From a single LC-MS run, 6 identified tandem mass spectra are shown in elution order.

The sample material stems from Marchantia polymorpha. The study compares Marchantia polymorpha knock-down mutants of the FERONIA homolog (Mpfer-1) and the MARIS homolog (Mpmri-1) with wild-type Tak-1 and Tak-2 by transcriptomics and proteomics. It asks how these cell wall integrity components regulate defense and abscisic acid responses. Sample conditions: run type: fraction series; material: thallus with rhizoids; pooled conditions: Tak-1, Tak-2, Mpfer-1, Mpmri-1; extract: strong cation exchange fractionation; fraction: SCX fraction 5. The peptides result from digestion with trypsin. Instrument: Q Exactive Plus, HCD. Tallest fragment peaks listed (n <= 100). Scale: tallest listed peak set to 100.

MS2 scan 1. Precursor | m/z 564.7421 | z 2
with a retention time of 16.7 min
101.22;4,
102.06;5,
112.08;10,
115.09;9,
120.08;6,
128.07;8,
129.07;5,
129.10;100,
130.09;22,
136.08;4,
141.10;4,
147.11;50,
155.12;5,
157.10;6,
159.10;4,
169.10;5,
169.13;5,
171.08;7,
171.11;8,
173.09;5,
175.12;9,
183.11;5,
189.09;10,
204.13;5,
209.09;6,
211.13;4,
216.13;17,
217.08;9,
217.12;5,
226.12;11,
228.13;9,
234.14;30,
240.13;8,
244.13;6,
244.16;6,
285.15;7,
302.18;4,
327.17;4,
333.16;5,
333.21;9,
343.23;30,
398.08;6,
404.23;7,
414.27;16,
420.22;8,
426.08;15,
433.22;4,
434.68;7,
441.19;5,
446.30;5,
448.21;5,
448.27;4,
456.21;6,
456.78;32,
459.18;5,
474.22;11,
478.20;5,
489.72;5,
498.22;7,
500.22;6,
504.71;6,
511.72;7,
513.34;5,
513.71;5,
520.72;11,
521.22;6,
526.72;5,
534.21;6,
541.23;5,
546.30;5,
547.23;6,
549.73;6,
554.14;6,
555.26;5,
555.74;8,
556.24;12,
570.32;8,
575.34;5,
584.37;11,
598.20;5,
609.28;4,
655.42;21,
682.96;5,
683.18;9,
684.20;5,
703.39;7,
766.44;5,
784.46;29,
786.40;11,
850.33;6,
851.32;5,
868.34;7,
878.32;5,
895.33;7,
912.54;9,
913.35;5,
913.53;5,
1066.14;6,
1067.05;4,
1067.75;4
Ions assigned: 102.06 -> imm(E); 129.10 -> y1-H2O; 130.09 -> y1-NH3; 147.11 -> y1; 216.13 -> a2; 217.12 -> y2-NH3; 226.12 -> b2-H2O; 234.14 -> y2; 244.13 -> b2; 333.21 -> y3; 398.08 -> a3; 426.08 -> b3; 446.30 -> y4; 498.22 -> y8-H2O++; 554.14 -> b4; 555.74 -> precursor-H2O++; 556.24 -> precursor-NH3++; 575.34 -> y5; 683.18 -> b5; 703.39 -> y6; 878.32 -> b7-NH3; 895.33 -> b7
Peptide matches: {"DKEQELVSK and an iron(III) ion in place of three protons (+52.911 Da), position not fixed by the fragments": "90%"}
Neutral mass: 1127.470 Da

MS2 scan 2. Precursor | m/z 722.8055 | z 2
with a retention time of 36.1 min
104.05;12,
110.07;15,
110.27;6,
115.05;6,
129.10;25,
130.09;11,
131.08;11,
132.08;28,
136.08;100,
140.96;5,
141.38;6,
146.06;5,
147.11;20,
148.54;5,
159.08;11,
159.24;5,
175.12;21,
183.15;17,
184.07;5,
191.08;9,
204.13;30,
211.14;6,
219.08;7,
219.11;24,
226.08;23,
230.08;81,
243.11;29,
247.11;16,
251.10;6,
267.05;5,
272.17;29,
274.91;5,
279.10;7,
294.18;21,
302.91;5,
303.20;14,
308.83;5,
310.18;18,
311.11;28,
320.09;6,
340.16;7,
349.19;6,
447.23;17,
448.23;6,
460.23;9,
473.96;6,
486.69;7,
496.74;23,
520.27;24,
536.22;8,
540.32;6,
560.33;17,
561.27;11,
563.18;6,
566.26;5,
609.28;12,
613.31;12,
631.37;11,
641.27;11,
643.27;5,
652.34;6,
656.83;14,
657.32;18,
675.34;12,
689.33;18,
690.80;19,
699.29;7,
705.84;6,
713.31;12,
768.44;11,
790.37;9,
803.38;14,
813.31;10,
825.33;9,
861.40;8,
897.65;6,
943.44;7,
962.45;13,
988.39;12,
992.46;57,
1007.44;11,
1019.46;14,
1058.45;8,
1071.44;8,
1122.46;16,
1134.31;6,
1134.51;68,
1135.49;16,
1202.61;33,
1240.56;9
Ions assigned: 104.05 -> imm(M); 131.08 -> a2; 136.08 -> imm(Y); 159.08 -> b2; 175.12 -> y1; 272.17 -> y2; 460.23 -> y4; 561.27 -> y5; 643.27 -> y12++; 689.33 -> y7; 803.38 -> y8; 943.44 -> y10-CH4SO; 1007.44 -> y10; 1122.46 -> y11
Peptide matches: {"SAYDGM[Oxidation]NGATGMPR as its M+1 isotope": "95%"}
Cleavages seen: 9 of 13 | Neutral mass: 1443.596 Da (M+1 peak)

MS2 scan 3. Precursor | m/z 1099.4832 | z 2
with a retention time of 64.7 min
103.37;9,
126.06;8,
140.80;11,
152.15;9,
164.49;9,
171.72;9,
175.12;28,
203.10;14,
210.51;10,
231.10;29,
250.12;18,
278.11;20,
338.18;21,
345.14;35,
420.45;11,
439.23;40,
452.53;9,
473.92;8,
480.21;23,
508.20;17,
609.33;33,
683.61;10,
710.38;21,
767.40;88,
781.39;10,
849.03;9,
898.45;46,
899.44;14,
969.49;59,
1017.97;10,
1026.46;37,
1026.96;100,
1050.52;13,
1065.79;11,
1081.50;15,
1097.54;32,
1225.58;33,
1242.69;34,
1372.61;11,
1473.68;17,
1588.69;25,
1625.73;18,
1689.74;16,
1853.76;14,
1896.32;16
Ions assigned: 175.12 -> y1; 203.10 -> a2; 231.10 -> b2; 250.12 -> int NY-CO; 278.11 -> int NY; 338.18 -> y2; 345.14 -> b3; 439.23 -> y3; 480.21 -> a4; 508.20 -> b4; 609.33 -> y5; 710.38 -> y6; 767.40 -> y7; 898.45 -> y8; 969.49 -> y9; 1097.54 -> y10; 1225.58 -> y11; 1372.61 -> y12; 1473.68 -> y13; 1588.69 -> y14; 1689.74 -> y15
Peptide matches: {"TENYTDTM[Oxidation]QQAMGTGLTYR as its M+1 isotope": "99%"}
Cleavages seen: 16 of 18 | Neutral mass: 2196.952 Da (M+1 peak)

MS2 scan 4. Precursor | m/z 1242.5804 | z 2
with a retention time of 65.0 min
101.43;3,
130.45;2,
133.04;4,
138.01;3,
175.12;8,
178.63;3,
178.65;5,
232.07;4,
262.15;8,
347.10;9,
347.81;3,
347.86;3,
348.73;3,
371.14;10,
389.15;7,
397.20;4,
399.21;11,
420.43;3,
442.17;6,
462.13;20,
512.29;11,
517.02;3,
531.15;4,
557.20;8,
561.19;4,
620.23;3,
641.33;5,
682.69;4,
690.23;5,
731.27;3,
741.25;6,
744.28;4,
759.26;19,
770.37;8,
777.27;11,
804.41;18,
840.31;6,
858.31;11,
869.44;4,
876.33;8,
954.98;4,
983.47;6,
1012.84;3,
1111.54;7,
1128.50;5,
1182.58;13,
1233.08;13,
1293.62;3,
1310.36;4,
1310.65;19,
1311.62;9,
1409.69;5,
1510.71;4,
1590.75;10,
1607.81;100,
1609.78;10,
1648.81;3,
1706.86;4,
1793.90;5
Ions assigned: 133.04 -> imm(C(cam)); 175.12 -> y1; 232.07 -> int C[Carbamidomethyl]A; 262.15 -> y2; 347.10 -> int C[Carbamidomethyl]AD; 371.14 -> b3-H2O; 389.15 -> b3; 399.21 -> y3; 442.17 -> b4-H2O; 462.13 -> int C[Carbamidomethyl]ADD; 512.29 -> y4; 557.20 -> b5-H2O; 641.33 -> y5; 690.23 -> b6; 759.26 -> b7-H2O; 770.37 -> y6; 777.27 -> b7; 804.41 -> y14++; 858.31 -> b8-H2O; 869.44 -> y7; 876.33 -> b8; 954.98 -> y17++; 983.47 -> y8; 1111.54 -> y9; 1182.58 -> y10; 1233.08 -> precursor-H2O++; 1293.62 -> y11-NH3; 1310.65 -> y11; 1409.69 -> y12; 1590.75 -> y14-NH3; 1607.81 -> y14; 1706.86 -> y15; 1793.90 -> y16
Peptide matches: {"EVC[Carbamidomethyl]ADDSVPTVQAQNVEELHSR as its M+1 isotope": "99%"}
Cleavages seen: 17 of 21 | Neutral mass: 2483.146 Da (M+1 peak)

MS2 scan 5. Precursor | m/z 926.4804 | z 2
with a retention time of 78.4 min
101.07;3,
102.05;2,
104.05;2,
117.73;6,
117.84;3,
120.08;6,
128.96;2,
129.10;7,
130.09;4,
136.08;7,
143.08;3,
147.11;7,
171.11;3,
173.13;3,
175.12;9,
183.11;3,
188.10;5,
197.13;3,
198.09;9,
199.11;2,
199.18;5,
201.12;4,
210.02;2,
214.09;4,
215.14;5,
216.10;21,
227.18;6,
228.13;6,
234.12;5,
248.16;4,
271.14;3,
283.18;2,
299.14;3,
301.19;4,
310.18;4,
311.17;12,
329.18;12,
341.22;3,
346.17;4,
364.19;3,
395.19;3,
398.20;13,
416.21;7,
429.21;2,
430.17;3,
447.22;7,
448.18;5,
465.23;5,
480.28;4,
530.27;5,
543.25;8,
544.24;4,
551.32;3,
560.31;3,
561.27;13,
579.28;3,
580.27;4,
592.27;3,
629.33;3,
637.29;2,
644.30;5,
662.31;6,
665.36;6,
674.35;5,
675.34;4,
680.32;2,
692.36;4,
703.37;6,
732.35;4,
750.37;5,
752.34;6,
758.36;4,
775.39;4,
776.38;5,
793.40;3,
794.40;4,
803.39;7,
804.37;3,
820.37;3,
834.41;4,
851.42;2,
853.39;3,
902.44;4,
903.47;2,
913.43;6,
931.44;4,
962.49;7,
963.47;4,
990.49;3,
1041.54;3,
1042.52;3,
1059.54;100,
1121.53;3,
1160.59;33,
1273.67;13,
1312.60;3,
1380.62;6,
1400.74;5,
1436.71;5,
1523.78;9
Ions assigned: 102.05 -> imm(E); 129.10 -> y1-H2O; 130.09 -> y1-NH3; 136.08 -> imm(Y); 147.11 -> y1; 171.11 -> int GL; 173.13 -> int IS-CO; 183.11 -> int IS-H2O; 188.10 -> a2; 197.13 -> int TI-H2O; 198.09 -> b2-H2O; 199.11 -> int TP; 201.12 -> int IS; 215.14 -> int TI; 216.10 -> b2; 301.19 -> a3; 310.18 -> y2; 311.17 -> b3-H2O; 329.18 -> b3; 346.17 -> int ISY-H2O; 364.19 -> int ISY; 395.19 -> int PPAE; 398.20 -> b4-H2O; 416.21 -> b4; 465.23 -> int TISY; 480.28 -> y4; 530.27 -> y10++; 551.32 -> y5; 561.27 -> b5-H2O; 579.28 -> b5; 580.27 -> int PPAENA; 665.36 -> y6; 674.35 -> b6-H2O; 675.34 -> b6-NH3; 692.36 -> b6; 775.39 -> b7-H2O; 776.38 -> b7-NH3; 794.40 -> y7; 962.49 -> y9; 1042.52 -> y10-NH3; 1059.54 -> y10; 1160.59 -> y11; 1273.67 -> y12; 1523.78 -> y14
Peptide matches: {"NTISYLTPPAENAGLYK": "99%"}
Precursor error: +2.6 ppm | Cleavages seen: 13 of 16 | Neutral mass: 1850.946 Da

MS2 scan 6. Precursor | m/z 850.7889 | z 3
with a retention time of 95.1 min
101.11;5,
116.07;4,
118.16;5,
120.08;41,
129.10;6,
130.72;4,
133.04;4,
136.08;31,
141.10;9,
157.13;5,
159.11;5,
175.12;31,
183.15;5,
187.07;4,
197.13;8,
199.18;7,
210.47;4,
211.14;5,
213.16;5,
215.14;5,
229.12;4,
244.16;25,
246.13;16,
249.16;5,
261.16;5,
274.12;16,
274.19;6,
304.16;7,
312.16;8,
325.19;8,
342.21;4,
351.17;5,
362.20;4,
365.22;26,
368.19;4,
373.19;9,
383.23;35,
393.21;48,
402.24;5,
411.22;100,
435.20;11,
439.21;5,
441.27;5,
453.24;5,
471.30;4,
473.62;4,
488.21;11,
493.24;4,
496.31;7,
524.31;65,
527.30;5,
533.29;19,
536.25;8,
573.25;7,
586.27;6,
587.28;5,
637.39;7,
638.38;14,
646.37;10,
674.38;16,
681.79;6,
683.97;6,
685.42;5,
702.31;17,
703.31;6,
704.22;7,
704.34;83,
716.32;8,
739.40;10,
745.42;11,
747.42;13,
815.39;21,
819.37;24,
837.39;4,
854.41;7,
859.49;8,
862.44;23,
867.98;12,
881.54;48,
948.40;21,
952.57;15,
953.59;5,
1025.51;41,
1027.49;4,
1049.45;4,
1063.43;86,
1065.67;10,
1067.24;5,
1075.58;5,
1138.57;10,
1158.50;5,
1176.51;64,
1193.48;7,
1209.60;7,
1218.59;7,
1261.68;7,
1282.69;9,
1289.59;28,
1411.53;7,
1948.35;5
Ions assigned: 101.11 -> imm(K); 129.10 -> y1-H2O; 133.04 -> a1; 244.16 -> y2; 246.13 -> a2; 274.12 -> b2; 373.19 -> b3; 441.27 -> y8++; 471.30 -> y4; 488.21 -> b4; 587.28 -> b5; 685.42 -> y6; 702.31 -> b6; 815.39 -> b7; 867.98 -> y16++; 881.54 -> y8; 952.57 -> y9; 1065.67 -> y10
Peptide matches: {"C[Carbamidomethyl]LVDVDIPLNQGC[Carbamidomethyl]LAPVTINIPK as its M+1 isotope": "99%"}
Cleavages seen: 12 of 22 | Neutral mass: 2549.345 Da (M+1 peak)